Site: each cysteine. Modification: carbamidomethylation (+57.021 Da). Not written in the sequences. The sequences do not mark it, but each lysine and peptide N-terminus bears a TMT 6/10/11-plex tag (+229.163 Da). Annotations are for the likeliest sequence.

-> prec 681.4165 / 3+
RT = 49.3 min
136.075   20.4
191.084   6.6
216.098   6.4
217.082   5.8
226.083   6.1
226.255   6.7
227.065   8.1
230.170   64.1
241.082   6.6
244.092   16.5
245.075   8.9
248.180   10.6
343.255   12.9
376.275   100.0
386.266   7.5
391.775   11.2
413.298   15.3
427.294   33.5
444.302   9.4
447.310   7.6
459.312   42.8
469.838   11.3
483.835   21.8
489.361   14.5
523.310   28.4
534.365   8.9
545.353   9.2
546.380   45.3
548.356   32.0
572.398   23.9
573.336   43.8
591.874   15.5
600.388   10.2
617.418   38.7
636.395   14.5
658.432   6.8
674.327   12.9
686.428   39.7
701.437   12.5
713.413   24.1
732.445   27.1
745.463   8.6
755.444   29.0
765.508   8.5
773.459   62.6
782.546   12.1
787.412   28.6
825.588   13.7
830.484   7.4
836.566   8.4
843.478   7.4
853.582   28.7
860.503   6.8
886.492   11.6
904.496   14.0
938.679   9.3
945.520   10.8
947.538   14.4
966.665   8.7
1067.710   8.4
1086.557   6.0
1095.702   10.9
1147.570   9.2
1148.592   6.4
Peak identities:
ion	m/z
y1 +K	376.275
y2 +I	489.361
y3 +G	546.380
y4 +A	617.418
y5 +D	732.445
y6 +Q	860.503
y7 +S	947.538
b5	782.546
b5^2	391.775
b6 +A	853.582
b6^2	427.294
b7 +I	966.665
b7^2	483.835
b8 +E	1095.702
b8^2	548.356
b9^2 +S	591.874
b11^2 +QD	713.413
y4-17	600.388
y6-17	843.478
a6	825.588
a8	1067.710
int. SQ	216.098
int. ES	217.082
int. QD	244.092
whole tag	230.170
Likeliest peptide: RILGLAIESQDAGIK [0.99]
Mods: only the fixed ones; Theoretical neutral mass: 2041.2301 Da; Error: -1.2 ppm; Measured neutral mass: 2041.228 Da; Order not fixed by the main ion series: R1-L5

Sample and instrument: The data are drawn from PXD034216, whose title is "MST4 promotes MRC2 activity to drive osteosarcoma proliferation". Species: Homo sapiens. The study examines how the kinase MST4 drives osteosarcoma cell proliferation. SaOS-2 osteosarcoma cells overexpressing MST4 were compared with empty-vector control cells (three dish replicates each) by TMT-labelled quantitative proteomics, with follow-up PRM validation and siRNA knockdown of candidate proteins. Recorded for this sample: strain: SaOS-2; material: osteosarcoma cells; tmt mix: MST4 overexpression and empty vector control, three replicates each. Proteolytic enzyme: trypsin. Fragmentation was carried out by HCD, with Orbitrap Fusion as the instrument.